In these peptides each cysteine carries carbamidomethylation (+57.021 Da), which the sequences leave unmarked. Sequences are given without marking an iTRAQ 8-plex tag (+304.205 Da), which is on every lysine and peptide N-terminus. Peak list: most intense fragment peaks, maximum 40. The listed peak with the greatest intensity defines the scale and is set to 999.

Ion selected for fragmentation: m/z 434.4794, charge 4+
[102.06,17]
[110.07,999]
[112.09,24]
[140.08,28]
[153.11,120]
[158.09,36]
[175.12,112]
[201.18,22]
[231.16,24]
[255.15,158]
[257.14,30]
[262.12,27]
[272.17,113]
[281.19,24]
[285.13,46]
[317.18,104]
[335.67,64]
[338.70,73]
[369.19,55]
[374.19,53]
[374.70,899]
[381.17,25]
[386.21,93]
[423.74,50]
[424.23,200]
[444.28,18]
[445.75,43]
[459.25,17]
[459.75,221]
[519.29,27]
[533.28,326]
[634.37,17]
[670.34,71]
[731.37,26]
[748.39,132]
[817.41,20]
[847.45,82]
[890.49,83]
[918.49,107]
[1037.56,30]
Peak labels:
110.07,Imm-H
112.09,Imm-R-NH3
158.09,y1-NH3
175.12,y1
231.16,b1++
255.15,y2-NH3
257.14,int. FH-CO
262.12,int. FN
272.17,y2
285.13,int. FH
317.18,b3++
335.67,y5++
369.19,y3-NH3
374.70,b4++
386.21,y3
424.23,b5++
459.75,b6++
533.28,y4
670.34,y5
731.37,b4-NH3
748.39,b4
817.41,y6
847.45,b5
890.49,a6
918.49,b6
Sequence: RGN(+0.98)DVAFHFNPR
P(correct): 0.95
Mass error: -1.1 ppm
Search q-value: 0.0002
Observed mass: 1733.888 Da
Order taken from the database: G2-N3

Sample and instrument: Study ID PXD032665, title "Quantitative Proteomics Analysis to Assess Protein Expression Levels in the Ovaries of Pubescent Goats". The analysed material came from Capra hircus. Sample conditions: strain: Anhui white goat; material: ovary; itraq mix: prepubertal and pubertal ovaries. Digestion of the proteins employed trypsin. Run on Q Exactive HF.